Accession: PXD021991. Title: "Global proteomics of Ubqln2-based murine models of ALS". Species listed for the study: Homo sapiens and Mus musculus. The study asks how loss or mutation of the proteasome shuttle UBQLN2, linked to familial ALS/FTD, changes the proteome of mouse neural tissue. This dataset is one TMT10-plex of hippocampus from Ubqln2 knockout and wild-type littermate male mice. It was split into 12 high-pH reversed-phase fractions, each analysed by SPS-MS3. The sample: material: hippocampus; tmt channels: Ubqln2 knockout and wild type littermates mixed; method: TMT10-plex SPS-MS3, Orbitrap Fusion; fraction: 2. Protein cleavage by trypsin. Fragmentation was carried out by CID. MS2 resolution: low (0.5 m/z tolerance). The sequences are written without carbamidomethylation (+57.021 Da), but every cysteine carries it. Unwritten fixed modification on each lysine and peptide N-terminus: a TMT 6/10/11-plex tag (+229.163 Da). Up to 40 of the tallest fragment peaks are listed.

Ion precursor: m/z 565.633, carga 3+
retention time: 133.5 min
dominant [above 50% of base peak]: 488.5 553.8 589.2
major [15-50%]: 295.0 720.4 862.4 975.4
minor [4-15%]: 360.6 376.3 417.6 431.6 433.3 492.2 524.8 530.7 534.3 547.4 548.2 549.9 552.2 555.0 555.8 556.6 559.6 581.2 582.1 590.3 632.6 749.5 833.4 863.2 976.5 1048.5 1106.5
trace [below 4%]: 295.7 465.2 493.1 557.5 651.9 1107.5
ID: LGFSDIIMPGEMR (99%)
Theoretical neutral mass: 1693.8734 Da
Matched intensity: 77%
Cleavages seen: 6 of 12
Protein: Dedicator of cytokinesis protein 4 (Dock4, P59764)
Organism: Mus musculus
Neutral mass: 1693.877 Da
Residues whose order the peaks leave open: L1-F3, S4-D5, G10-R13
Marked peaks:
ion	m/z
y4	492.2
y5	589.2
y5++	295.0
y6	720.4
y6++	360.6
y7	833.4
y7++	417.6
b3	547.4
b5	749.5
b6	862.4
b6++	431.6
b7	975.4
b7++	488.5
b8	1106.5
b8++	553.8
parent-H2O+++	559.6
y5 isotope	590.3
b7 isotope	976.5
b8 isotope	1107.5